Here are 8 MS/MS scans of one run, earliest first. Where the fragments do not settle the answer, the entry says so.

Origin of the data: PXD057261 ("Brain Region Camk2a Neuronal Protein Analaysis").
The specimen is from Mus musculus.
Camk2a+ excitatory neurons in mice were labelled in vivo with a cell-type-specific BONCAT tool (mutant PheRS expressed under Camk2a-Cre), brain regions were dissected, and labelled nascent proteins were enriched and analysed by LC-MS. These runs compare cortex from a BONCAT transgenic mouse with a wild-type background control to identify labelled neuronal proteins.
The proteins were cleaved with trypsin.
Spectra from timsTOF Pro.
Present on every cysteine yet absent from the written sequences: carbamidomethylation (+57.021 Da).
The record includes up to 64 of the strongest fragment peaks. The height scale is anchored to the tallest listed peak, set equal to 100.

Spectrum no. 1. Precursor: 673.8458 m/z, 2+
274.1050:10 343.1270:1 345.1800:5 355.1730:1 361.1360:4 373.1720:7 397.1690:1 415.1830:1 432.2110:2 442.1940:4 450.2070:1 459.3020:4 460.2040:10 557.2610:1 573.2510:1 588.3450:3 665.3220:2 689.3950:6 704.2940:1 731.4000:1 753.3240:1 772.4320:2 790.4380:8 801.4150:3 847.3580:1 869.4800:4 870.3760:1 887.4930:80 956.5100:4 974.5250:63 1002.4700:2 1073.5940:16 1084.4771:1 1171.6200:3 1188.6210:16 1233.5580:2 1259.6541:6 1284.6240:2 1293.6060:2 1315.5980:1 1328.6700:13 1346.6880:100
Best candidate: SADVSPTTEGVKR (confident, 99%)
Share of listed intensity explained: 87%
Annotated peaks: 459.3020 = y4; 588.3450 = y5; 689.3950 = y6; 790.4380 = y7; 887.4930 = y8; 974.5250 = y9; 1073.5940 = y10; 1188.6210 = y11; 1259.6541 = y12; 274.1050 = b3; 373.1720 = b4; 460.2040 = b5; 557.2610 = b6; 772.4320 = y7-H2O; 869.4800 = y8-H2O; 956.5100 = y9-H2O; 442.1940 = b5-H2O; 870.3760 = b9-H2O; 432.2110 = a5; 1346.6880 = prec

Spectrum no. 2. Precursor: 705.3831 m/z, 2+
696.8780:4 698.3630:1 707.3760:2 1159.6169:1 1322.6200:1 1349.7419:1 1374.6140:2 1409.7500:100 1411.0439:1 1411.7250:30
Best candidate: LHGQLSSLRGEGR (possible, 60%)
Annotated peaks: 1159.6169 = y11; 696.8780 = prec-NH3 2+

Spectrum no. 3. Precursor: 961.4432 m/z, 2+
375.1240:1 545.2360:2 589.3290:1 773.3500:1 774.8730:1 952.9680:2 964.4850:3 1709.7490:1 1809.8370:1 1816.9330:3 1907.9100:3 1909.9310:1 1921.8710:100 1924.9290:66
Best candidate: VDCAVLDCEDGVAENKK (possible, 60%)
Annotated peaks: 589.3290 = y5; 545.2360 = b5; 773.3500 = b7; 1921.8710 = prec

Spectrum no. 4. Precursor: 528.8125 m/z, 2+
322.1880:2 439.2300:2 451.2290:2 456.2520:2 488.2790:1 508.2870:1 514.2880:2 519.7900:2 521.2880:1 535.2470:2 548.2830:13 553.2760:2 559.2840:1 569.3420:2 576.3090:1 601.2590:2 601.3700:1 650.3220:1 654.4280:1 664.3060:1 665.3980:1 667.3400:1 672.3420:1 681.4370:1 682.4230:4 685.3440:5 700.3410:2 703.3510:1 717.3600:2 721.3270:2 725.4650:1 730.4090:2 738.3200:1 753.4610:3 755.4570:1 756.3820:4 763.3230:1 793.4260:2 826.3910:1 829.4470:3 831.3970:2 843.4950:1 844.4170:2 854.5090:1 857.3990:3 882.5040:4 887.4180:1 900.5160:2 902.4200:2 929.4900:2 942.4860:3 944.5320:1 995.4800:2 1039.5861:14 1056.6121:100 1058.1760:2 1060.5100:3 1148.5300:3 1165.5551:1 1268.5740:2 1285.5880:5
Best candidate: RGLEILAER (probable, 90%)
Share of listed intensity explained: 54%
Protein: NEDD8 ultimate buster 1 (Nub1, P54729)
Location: 192-200
Annotated peaks: 488.2790 = y4; 601.3700 = y5; 730.4090 = y6; 843.4950 = y7; 900.5160 = y8; 456.2520 = b4; 569.3420 = b5; 682.4230 = b6; 753.4610 = b7; 882.5040 = b8; 439.2300 = b4-NH3; 665.3980 = b6-NH3; 654.4280 = a6; 725.4650 = a7; 854.5090 = a8; 1056.6121 = prec
Likely interfering peptide: TSIHNFMAHPEFR (3+), giving 322.1880 = y2; 451.2290 = y3; 548.2830 = y4; 553.2760 = b5; 685.3440 = y5; 700.3410 = b6; 756.3820 = y6; 887.4180 = y7; 902.4200 = b8; 1148.5300 = y9; 1285.5880 = y10

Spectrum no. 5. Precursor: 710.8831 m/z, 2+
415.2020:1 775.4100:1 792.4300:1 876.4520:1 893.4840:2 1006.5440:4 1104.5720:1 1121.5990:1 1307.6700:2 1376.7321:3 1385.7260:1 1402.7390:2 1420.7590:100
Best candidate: LWDLTTGTTTRR (probable, 90%)
Share of listed intensity explained: 95%
Protein: Small ribosomal subunit protein RACK1 (Rack1, P68040)
Location: 89-100
Annotated peaks: 792.4300 = y7; 893.4840 = y8; 1006.5440 = y9; 1121.5990 = y10; 1307.6700 = y11; 415.2020 = b3; 775.4100 = y7-NH3; 876.4520 = y8-NH3; 1104.5720 = y10-NH3; 1420.7590 = prec

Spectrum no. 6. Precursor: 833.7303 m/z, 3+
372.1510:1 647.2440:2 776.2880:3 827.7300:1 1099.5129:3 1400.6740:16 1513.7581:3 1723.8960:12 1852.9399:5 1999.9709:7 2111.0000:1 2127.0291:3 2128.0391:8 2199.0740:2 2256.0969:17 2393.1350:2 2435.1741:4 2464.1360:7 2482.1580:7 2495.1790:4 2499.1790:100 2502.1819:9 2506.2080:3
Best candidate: DQGAQM(ox)EPLLPTRNDEEAVVDR (probable, 90%)
Share of listed intensity explained: 82%
Protein: Sodium-driven chloride bicarbonate exchanger (Slc4a10, Q5DTL9)
Location: 5-26
Annotated peaks: 1400.6740 = y12; 1513.7581 = y13; 1723.8960 = y15; 1852.9399 = y16; 1999.9709 = y17; 2128.0391 = y18; 2199.0740 = y19; 2256.0969 = y20; 372.1510 = b4; 647.2440 = b6; 776.2880 = b7; 1099.5129 = b10; 827.7300 = prec-H2O 3+; 2499.1790 = prec

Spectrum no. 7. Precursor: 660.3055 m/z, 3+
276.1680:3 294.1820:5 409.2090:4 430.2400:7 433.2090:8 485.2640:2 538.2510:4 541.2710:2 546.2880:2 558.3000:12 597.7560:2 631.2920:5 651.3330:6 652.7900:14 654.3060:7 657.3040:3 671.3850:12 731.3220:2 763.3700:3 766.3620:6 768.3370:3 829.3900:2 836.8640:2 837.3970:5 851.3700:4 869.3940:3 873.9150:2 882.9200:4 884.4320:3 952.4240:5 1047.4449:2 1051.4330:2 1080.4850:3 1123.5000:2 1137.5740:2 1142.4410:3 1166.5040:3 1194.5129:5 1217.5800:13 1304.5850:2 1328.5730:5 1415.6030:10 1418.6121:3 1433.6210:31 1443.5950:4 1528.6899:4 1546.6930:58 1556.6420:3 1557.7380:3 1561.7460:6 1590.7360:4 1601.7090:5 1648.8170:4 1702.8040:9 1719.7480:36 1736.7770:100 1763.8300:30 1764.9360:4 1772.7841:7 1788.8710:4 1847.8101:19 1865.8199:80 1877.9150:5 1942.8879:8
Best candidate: FREEQELDQELEEER (possible, 60%)
Annotated peaks: 433.2090 = y3; 1047.4449 = y8; 1304.5850 = b10; 652.7900 = b10 2+; 1546.6930 = b12; 1528.6899 = b12-H2O; 654.3060 = prec-H2O 3+

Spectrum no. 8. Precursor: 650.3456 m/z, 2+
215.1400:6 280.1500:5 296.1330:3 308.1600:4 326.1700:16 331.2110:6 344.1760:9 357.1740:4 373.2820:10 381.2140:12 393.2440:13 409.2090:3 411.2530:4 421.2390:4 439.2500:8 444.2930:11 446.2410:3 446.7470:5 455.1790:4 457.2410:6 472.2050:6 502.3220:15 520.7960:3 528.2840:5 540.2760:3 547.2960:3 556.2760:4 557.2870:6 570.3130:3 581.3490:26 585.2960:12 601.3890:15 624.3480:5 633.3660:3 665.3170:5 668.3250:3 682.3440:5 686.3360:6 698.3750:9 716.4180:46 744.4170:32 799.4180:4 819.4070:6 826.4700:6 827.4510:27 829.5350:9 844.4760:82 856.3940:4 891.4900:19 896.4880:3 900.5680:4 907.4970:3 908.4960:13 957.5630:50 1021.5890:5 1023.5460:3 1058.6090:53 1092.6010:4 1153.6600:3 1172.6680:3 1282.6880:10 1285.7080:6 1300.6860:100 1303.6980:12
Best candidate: (pyro)-QPSLFYHLGVR (probable, 90%)
Share of listed intensity explained: 16%
Annotated peaks: 331.2110 = y3; 444.2930 = y4; 581.3490 = y5; 744.4170 = y6; 891.4900 = y7; 446.2410 = y7 2+; 409.2090 = b4; 556.2760 = b5; 856.3940 = b7; 381.2140 = a4; 528.2840 = a5
Likely interfering peptide: ELTLQDVELLK (2+), giving 373.2820 = y3; 502.3220 = y4; 601.3890 = y5; 716.4180 = y6; 799.4180 = b7; 844.4760 = y7; 957.5630 = y8; 1058.6090 = y9